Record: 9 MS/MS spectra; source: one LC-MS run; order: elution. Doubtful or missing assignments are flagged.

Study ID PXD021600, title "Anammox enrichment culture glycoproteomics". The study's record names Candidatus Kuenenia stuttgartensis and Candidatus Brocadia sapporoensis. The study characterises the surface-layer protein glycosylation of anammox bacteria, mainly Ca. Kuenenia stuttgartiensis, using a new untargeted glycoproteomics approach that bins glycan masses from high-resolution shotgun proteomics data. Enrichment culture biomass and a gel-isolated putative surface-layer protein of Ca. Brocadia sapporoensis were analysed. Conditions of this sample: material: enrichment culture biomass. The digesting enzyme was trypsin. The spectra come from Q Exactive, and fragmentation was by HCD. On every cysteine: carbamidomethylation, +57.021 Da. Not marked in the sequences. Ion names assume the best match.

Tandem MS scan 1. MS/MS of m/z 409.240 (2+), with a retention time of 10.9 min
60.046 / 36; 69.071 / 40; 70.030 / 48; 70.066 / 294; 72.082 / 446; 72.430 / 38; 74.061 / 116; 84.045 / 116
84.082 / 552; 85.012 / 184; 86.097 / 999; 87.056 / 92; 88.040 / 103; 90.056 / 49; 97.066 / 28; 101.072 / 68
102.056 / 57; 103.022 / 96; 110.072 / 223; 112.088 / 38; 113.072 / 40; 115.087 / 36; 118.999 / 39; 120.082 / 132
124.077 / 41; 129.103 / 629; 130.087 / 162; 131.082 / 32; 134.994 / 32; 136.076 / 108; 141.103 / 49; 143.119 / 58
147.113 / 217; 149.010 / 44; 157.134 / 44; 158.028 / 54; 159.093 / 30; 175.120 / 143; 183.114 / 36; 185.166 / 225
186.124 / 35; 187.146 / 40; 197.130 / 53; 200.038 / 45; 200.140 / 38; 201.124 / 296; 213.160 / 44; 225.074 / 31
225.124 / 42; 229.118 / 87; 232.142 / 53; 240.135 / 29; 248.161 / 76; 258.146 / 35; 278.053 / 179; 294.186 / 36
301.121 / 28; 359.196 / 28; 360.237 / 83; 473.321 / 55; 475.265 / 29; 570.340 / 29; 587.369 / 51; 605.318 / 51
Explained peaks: nothing assigned
Best candidate: unidentified

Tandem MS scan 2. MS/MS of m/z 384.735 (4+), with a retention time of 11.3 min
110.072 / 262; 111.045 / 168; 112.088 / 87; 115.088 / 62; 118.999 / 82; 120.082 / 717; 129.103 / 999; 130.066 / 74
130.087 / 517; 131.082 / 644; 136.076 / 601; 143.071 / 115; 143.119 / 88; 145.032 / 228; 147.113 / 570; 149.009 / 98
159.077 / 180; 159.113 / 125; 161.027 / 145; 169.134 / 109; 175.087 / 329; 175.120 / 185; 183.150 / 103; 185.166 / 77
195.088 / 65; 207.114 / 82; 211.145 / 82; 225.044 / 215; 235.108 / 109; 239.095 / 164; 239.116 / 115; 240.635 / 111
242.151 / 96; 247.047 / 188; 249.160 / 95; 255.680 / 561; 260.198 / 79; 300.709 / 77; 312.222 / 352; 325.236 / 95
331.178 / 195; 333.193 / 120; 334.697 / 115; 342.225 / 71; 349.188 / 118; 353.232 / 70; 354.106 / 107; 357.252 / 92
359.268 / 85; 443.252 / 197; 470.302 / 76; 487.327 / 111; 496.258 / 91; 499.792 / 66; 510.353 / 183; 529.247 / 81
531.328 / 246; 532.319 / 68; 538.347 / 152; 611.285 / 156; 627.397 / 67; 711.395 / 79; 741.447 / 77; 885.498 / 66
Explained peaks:
- 147.113: y1
- 260.198: y2
- 357.252: y3
- 627.397: y5
- 741.447: y6
- 885.498: y8
- 443.252: y8++
- 499.792: y9++
- 342.225: b3
- 538.347: b5
- 129.103: y1-H2O
- 130.087: y1-NH3
- 510.353: a5
- 112.088: Imm-R-NH3
Best candidate: GKRPVLGSNNRPLK
Estimated confidence: 0.99
Alternatives: nothing close
Share of listed intensity explained: 27%

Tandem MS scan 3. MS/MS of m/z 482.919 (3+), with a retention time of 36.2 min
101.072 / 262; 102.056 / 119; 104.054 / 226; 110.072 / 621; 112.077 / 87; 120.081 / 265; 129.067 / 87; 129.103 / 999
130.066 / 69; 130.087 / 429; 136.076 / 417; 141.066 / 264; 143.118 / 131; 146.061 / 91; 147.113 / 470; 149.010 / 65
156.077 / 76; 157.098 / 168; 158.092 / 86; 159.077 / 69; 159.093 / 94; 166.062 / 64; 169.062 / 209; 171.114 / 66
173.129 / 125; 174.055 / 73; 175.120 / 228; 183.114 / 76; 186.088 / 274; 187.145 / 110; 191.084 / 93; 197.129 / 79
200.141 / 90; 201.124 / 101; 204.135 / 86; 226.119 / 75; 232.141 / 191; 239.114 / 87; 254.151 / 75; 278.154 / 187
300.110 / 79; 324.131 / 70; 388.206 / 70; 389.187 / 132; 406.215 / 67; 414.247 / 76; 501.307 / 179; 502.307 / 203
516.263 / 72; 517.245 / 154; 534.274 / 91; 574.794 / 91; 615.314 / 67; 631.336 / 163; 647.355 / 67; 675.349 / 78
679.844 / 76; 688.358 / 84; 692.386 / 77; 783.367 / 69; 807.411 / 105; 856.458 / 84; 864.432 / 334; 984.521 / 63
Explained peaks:
- 147.113: y1
- 278.154: y2
- 406.215: y3
- 534.274: y4
- 647.355: y5
- 574.794: y9++
- 631.336: y10++
- 688.358: y11++
- 186.088: b2
- 129.103: y1-H2O
- 130.087: y1-NH3
- 388.206: y3-H2O
- 389.187: y3-NH3
- 516.263: y4-H2O
- 517.245: y4-NH3
- 679.844: y11-NH3++
- 169.062: b2-NH3
- 783.367: b7-NH3
- 158.092: a2
- 101.072: Imm-Q
- 102.056: Imm-E
- 104.054: Imm-M
Best candidate: ANLDRETLQQMK
Estimated confidence: 0.99
Alternatives: nothing close
Share of listed intensity explained: 44%

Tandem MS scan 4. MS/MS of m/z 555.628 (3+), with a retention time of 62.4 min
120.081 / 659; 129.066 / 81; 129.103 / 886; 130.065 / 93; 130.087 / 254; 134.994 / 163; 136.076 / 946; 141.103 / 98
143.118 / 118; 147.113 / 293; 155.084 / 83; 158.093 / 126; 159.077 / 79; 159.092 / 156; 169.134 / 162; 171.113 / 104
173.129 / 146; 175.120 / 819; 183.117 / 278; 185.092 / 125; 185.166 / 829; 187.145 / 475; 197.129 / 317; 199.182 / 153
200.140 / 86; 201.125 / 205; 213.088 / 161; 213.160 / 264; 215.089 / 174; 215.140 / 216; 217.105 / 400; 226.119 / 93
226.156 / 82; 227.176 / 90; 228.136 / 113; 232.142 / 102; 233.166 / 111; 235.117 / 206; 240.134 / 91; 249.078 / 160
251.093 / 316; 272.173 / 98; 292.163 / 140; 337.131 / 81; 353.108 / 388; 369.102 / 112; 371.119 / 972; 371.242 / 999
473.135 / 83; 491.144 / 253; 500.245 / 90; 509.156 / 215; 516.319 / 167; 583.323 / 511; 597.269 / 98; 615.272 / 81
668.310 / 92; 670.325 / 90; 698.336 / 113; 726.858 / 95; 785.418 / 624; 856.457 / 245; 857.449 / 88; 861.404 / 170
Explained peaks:
- 175.120: y1
- 516.319: y4
- 785.418: y7
- 856.457: y8
- 670.325: y13++
- 726.858: y14++
- 213.160: b2
- 158.093: y1-NH3
- 185.166: a2
- 226.119: int(APG)
Best candidate: LVIGSDSHAPGDLLDR
Estimated confidence: 0.85
Alternatives: nothing close
Share of listed intensity explained: 21%

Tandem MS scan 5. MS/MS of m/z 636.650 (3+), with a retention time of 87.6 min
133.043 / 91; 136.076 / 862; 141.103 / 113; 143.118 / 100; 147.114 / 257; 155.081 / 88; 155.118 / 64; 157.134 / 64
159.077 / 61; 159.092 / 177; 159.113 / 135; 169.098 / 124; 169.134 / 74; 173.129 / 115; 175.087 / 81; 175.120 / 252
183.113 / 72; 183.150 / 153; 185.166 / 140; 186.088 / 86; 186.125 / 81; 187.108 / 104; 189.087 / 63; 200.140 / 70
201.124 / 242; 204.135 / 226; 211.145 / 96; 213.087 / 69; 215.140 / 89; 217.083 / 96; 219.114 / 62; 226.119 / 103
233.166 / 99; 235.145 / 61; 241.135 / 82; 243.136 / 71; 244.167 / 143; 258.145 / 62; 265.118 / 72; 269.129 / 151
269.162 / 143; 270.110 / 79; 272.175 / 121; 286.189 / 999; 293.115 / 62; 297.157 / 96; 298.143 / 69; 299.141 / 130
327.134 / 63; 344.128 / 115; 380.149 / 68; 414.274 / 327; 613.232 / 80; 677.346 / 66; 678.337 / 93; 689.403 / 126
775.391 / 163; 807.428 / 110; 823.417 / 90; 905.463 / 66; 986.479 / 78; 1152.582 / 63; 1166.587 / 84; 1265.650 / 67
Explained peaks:
- 175.120: y1
- 678.337: y7
- 775.391: y8
- 823.417: b7
- 986.479: b8
- 136.076: Imm-Y
Best candidate: RGDAIYFYFPGGFQGGR
Estimated confidence: 0.80
Alternatives: nothing close

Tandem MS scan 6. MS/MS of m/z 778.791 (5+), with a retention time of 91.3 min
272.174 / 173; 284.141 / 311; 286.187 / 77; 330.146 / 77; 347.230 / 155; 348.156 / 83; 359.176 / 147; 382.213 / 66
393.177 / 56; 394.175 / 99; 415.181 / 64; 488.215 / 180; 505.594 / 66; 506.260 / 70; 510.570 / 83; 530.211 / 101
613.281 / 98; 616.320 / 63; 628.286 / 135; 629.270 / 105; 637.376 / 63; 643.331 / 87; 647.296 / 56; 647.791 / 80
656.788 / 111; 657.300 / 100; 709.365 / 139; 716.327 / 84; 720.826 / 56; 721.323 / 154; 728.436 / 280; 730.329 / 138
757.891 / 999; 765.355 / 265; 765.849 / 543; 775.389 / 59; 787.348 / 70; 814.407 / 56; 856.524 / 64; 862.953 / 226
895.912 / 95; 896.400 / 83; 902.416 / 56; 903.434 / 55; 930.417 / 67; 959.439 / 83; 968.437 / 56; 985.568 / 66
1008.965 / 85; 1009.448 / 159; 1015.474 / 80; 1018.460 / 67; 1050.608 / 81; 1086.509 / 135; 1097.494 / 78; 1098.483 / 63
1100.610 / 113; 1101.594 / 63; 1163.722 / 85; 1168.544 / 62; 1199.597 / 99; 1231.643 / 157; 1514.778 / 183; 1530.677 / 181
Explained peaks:
- 347.230: y3
- 728.436: y7
- 856.524: y8
- 985.568: y9
- 1100.610: y10
- 1231.643: y11
- 616.320: y11++
- 709.365: y12++
- 1514.778: y13
- 757.891: y13++
- 505.594: y13+++
- 862.953: y15++
- 394.175: b4-H2O
- 628.286: b6-H2O
- 629.270: b6-NH3
- 959.439: b9-H2O
- 1097.494: b10-NH3
- 613.281: b11-NH3++
- 656.788: b12-NH3++
- 730.329: b13-NH3++
- 1530.677: b14-NH3
- 765.355: b14-H2O++
- 765.849: b14-NH3++
- 895.912: b16-NH3++
- 1018.460: b19-NH3++
- 775.389: p-NH3^5
- 284.141: int(PW)
- 330.146: int(PYS-H2O)
- 348.156: int(PYS)
- 382.213: int(PNAV)
- 415.181: int(PWM)
- 530.211: int(PWMD)
- 787.348: int(PWMDEK)
Best candidate: QPGEPHPSFHQSFAPYSGTIPIPWMDEKPNAVSIK
Estimated confidence: 0.90
Alternatives: nothing close
Share of listed intensity explained: 66%

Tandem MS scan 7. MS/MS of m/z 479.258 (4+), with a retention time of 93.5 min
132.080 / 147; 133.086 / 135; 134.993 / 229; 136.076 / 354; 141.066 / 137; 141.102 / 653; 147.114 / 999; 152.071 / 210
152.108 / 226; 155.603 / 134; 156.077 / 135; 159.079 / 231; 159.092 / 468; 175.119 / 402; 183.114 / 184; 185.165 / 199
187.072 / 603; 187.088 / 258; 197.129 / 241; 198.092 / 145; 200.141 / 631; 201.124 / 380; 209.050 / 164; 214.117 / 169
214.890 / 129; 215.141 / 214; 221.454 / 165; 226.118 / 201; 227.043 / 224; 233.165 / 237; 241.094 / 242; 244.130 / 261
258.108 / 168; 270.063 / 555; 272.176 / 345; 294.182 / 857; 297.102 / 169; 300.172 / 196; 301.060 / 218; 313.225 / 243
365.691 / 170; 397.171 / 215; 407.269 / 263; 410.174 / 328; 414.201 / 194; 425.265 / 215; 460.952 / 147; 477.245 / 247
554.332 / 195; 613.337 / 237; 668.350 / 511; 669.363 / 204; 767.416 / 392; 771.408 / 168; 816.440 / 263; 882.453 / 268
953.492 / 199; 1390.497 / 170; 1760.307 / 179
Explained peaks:
- 147.114: y1
- 294.182: y2
- 407.269: y3
- 554.332: y4
- 669.363: y5
- 816.440: y6
- 200.141: b2
- 313.225: b3
- 613.337: b6
- 183.114: b2-NH3
- 410.174: int(FDF)
- 414.201: int(IGQD)
Best candidate: AKIGQDLEDKFDFLFK
Estimated confidence: 0.99
Alternatives: nothing close
Share of listed intensity explained: 28%
Likely also present: LWADADVNEHLR/3 at m/z 480.24, with y1 175.119, b2 300.172, y3 425.265, y5 668.350, y6 767.416, y7 882.453, y8 953.492

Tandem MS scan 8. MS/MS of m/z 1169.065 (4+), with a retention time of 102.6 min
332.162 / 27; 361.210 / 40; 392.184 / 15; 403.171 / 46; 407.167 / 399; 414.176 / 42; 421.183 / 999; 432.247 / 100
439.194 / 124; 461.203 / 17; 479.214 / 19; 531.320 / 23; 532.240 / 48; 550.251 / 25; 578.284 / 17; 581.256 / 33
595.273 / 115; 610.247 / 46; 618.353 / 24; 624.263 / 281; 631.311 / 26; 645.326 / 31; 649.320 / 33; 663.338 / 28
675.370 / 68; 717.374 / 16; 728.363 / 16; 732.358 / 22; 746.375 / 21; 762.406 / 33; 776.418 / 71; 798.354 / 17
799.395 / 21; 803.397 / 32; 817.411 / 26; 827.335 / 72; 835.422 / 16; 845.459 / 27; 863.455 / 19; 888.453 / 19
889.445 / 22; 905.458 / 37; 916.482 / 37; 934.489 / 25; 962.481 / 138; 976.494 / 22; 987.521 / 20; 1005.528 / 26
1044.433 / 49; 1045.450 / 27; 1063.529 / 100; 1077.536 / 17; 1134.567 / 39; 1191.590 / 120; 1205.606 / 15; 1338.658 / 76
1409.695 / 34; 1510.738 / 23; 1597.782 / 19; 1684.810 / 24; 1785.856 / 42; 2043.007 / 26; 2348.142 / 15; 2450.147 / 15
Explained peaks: nothing assigned
Best candidate: unidentified

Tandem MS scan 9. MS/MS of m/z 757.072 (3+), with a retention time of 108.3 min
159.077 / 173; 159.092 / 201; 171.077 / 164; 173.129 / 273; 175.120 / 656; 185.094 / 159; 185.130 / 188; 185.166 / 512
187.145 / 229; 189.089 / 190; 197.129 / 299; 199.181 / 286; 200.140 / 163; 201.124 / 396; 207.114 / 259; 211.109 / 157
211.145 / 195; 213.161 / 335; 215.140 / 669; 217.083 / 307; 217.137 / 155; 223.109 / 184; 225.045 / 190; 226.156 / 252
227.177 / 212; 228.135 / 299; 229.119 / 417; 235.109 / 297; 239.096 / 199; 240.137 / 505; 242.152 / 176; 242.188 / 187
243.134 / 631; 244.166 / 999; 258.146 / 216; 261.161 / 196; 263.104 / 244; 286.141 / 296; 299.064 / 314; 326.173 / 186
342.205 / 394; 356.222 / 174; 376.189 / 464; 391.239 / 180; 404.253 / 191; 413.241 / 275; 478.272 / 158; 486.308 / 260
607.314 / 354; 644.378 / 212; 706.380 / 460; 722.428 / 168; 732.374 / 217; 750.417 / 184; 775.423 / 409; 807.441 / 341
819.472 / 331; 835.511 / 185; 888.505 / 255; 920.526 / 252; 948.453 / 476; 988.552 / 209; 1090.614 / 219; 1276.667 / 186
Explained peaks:
- 244.166: y2
- 391.239: y3
- 478.272: y4
- 607.314: y5
- 706.380: y6
- 819.472: y7
- 217.083: b2
- 948.453: b8
- 226.156: y2-H2O
- 189.089: a2
Best candidate: SELKNFNDFLIELVESFPK
Estimated confidence: 0.90
Alternatives: nothing close
Share of listed intensity explained: 20%